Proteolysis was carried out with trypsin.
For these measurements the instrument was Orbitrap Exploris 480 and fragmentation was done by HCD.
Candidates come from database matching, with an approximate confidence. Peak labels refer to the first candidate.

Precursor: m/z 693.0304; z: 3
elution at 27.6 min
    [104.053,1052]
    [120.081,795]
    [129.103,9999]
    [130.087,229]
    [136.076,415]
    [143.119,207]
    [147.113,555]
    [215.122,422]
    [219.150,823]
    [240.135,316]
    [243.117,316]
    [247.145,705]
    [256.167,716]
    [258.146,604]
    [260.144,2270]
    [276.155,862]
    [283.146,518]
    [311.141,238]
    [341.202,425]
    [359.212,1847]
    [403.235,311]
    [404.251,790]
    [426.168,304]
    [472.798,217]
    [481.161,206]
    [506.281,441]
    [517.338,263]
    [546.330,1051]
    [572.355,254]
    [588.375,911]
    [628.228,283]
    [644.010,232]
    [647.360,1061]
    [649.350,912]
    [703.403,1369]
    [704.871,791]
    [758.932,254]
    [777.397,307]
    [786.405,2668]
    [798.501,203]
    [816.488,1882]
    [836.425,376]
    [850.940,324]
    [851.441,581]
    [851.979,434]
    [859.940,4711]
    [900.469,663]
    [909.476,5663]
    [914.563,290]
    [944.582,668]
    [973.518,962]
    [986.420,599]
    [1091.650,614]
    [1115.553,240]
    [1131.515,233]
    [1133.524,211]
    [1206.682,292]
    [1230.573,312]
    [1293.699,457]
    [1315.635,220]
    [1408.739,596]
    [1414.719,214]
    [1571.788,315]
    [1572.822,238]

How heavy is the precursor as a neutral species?
The expression (m/z − 1.00728) × 3 evaluates to 2076.069 Da.

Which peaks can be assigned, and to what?
y1 147.113
y2 276.155
y3 404.251
y4 517.338
y5 588.375
y6 703.403
y7 816.488
y8 944.582
y8²⁺ 472.798
y9 1091.650
y9²⁺ 546.330
y10 1206.682
y11 1293.699
y11²⁺ 647.360
y12 1408.739
y12²⁺ 704.871
y13 1571.788
y13²⁺ 786.405
y14²⁺ 859.940
y15²⁺ 909.476
y16²⁺ 973.518
y16³⁺ 649.350
b2 260.144
b3 359.212
b4 506.281
y1-H2O 129.103
y1-NH3 130.087
y2-H2O 258.146
y13-H2O²⁺ 777.397
y14-H2O²⁺ 850.940
y15-H2O²⁺ 900.469
b2-NH3 243.117
b3-H2O 341.202
int. VF-CO 219.150
int. VF 247.145
int. FY-CO 283.146
int. FY 311.141
int. FYD 426.168
int. YDSD 481.161
Imm-M 104.053
Imm-F 120.081
Imm-Y 136.076
y14-H2O²⁺ M+1 851.441

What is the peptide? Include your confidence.
MKVFYDSDFKLDALKEK (0.99)